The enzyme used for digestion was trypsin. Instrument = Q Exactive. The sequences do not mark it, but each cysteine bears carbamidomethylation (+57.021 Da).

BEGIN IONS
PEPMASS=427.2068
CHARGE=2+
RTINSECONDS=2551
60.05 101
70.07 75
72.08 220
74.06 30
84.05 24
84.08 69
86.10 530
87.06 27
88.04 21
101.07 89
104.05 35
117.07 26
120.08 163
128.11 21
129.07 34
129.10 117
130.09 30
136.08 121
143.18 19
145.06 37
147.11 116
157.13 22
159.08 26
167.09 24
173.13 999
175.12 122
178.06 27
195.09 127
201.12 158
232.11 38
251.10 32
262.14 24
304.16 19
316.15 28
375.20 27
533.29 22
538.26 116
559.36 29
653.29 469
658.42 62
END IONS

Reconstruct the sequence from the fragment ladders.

Precursor m/z 427.2068, charge 2+, neutral mass 852.399 Da.

y ladder as read from the C-terminus, with water plus a proton (19.018) as the base:
y1 175.12: +156.10 = R
y2 304.16: +129.04 = E
y3 375.20: +71.04 = A
y4 538.26: +163.06 = Y
y5 653.29: +115.03 = D
From the end of the y ladder to the whole peptide (MH+): 200.12 = maybe L/I + S, or T + V; order not shown

Reading from the N-terminal end, the b series starts at a proton (1.007):
b2 201.12: +200.11 = maybe L/I + S, or T + V; order not shown
b3 316.15: +115.03 = D

What the steps support is [gap 200.11]DYAER; they leave the rest open.

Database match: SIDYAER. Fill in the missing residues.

SI accounts for the 200.11 gap (calc. 200.116).
Total: 852.398 Da calculated, 852.399 Da from the precursor.

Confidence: 0.98
Peaks accounted for: 60.05: a1, 84.05: imm. E-H2O, 86.10: imm. L/I, 88.04: imm. D, 136.08: imm. Y, 173.13: a2, 175.12: y1, 201.12: b2, 304.16: y2, 316.15: b3, 375.20: y3, 538.26: y4, 653.29: y5